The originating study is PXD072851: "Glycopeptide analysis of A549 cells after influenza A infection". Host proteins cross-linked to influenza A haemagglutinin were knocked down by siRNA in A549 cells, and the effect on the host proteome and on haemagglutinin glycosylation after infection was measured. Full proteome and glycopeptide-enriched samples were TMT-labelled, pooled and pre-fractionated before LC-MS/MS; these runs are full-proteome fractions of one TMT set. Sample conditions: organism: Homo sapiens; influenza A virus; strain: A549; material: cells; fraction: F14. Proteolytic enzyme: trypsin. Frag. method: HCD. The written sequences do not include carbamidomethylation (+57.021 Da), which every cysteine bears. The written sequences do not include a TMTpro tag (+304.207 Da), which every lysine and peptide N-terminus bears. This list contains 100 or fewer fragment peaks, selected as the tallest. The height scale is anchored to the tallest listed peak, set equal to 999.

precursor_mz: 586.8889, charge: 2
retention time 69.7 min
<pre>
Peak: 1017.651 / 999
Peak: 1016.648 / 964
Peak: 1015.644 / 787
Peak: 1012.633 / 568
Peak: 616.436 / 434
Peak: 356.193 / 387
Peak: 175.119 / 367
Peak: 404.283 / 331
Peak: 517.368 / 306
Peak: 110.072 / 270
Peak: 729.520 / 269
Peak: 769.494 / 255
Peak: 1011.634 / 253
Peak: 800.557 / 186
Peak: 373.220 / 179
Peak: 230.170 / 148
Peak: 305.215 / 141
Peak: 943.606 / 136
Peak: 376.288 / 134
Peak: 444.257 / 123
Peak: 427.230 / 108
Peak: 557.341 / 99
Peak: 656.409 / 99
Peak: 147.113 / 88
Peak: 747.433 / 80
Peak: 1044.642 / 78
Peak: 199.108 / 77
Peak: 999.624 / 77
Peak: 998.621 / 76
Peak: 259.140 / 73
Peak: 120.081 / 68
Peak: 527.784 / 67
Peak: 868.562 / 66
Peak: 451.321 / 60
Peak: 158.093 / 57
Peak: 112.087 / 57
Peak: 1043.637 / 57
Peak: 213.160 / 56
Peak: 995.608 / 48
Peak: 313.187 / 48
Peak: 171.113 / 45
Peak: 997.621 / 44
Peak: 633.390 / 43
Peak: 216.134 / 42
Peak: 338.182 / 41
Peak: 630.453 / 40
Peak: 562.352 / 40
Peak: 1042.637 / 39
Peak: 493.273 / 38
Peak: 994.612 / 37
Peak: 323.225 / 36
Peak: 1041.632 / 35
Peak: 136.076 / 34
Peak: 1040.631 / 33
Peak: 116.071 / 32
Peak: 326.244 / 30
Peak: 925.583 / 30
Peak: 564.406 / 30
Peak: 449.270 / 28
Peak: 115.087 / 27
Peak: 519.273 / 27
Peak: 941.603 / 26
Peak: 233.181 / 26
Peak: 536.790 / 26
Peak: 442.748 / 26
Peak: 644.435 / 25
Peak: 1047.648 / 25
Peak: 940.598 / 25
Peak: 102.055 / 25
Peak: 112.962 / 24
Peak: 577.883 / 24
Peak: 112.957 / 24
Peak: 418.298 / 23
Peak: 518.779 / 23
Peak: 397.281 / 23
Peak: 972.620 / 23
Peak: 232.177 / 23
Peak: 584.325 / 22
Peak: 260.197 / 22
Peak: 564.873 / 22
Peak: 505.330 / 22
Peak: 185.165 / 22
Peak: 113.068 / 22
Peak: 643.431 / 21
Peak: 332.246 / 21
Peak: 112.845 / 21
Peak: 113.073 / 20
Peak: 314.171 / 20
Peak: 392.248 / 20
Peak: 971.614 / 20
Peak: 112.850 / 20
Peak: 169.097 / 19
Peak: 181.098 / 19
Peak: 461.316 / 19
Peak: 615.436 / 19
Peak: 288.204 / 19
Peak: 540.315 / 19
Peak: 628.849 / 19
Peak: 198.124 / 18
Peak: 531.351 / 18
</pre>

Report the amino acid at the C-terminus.
That is arginine (R).

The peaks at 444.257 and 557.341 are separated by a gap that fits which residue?
Gap: 113.084 | Match: leucine or isoleucine (L/I) | Residue mass: 113.084

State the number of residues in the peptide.
Residues: 8.

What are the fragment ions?
175.119	y1+ +R
373.220	y3+ +PT
444.257	y4+ +A
557.341	y5+ +L
656.409	y6+ +V
769.494	y7+ +L
404.283	b1+ +V
517.368	b2+ +L
616.436	b3+ +V
729.520	b4+ +L
800.557	b5+ +A
158.093	y1-NH3+
259.140	y2-NH3+
356.193	y3-NH3+
427.230	y4-NH3+
540.315	y5-NH3+
376.288	a1+
577.883	precursor-H2O++
326.244	internal LVL
397.281	internal LVLA
112.087	R-NH3 immonium
305.215	whole tag

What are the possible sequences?
  VLVLAPTR (prob. 99%)

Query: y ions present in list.
y1, y3, y4, y5, y6 and y7.

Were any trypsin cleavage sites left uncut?
Missed cleavages: none.